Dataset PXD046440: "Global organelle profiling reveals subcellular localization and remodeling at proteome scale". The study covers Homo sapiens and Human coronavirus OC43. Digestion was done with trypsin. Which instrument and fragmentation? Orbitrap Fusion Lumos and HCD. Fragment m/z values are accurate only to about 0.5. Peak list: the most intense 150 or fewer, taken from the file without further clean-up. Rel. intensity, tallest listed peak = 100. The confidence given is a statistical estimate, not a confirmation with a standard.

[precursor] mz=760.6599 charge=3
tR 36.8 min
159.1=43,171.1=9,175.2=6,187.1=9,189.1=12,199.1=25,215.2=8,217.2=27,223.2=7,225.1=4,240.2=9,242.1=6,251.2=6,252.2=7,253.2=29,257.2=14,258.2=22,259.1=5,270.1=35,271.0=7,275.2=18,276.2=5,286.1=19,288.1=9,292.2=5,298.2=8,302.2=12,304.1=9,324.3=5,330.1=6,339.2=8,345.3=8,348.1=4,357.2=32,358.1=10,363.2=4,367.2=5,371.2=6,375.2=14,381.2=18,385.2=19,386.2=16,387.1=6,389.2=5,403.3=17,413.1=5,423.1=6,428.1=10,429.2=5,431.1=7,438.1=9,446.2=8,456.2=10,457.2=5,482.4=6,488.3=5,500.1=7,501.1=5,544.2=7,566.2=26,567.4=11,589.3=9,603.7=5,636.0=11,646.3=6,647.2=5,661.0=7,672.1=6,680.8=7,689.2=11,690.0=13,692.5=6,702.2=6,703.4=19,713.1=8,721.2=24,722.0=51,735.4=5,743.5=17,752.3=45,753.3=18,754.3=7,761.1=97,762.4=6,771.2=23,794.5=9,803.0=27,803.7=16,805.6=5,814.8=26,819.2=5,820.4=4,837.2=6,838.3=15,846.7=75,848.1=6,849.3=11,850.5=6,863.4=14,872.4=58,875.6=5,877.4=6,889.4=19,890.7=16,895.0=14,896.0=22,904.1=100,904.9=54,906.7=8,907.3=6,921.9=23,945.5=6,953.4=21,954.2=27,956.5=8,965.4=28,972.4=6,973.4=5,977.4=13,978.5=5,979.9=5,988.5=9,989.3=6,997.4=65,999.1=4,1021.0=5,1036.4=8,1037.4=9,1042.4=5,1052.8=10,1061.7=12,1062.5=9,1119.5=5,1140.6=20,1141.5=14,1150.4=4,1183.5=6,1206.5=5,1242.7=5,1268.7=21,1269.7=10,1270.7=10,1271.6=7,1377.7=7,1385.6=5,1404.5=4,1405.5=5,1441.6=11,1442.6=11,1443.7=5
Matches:
#1 ASESVDSYGNSFM(+15.99)HWYQQK	very high
PTMs: oxidation on M13
Molecular formula: C100H138N26O34S
Calculated mass: 2278.9589 Da
Precursor error: -0.5 ppm
Explained intensity: 36%
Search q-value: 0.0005
Residues whose order the peaks leave open: A1-S2, G9-S11, Q18-K19
Marked peaks:
257.2 y2-H2O
258.2 y2-NH3
270.1 b3-H2O
275.2 y2
288.1 b3
357.2 b4-H2O
358.1 b4-H2O 13C
375.2 b4
385.2 y3-H2O
403.3 y3
566.2 y4
567.4 y4 13C
589.3 b6
636.0 y9++ or y15+++
721.2 y11++
752.3 y5
753.3 y5 13C
803.0 y12++
846.7 y13++
872.4 y6-NH3
889.4 y6
904.1 y14++
953.4 y15++
997.4 y16++
1036.4 y7
1061.7 y17++
1183.5 y8
1441.6 y11
1442.6 y11 13C